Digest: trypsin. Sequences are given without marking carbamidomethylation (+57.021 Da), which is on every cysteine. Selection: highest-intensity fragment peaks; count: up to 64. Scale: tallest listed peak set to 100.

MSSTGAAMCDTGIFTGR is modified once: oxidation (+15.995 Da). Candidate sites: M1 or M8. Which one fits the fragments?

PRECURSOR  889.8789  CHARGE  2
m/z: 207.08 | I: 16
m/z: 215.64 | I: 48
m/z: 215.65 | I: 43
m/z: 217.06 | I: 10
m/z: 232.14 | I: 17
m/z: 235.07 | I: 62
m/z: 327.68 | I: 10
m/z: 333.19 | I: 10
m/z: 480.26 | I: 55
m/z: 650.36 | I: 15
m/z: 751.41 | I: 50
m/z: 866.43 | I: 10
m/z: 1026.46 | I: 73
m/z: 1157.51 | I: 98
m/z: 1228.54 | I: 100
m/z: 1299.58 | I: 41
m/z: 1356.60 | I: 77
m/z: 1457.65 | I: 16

Site = M1; peptide = M[+15.9949]SSTGAAMCDTGIFTGR. The observation of y10+ at 1157.51, y11+ at 1228.54 and y13+ at 1356.60 is consistent with M1 and inconsistent with M8.

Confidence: 0.99
Labelled peaks: 232.14 is y2+; 333.19 is y3+; 480.26 is y4+; 650.36 is y6+; 751.41 is y7+; 866.43 is y8+; 1026.46 is y9+; 1157.51 is y10+; 1228.54 is y11+; 1299.58 is y12+; 1356.60 is y13+; 1457.65 is y14+; 235.07 is b2+; 217.06 is b2-H2O+; 207.08 is a2+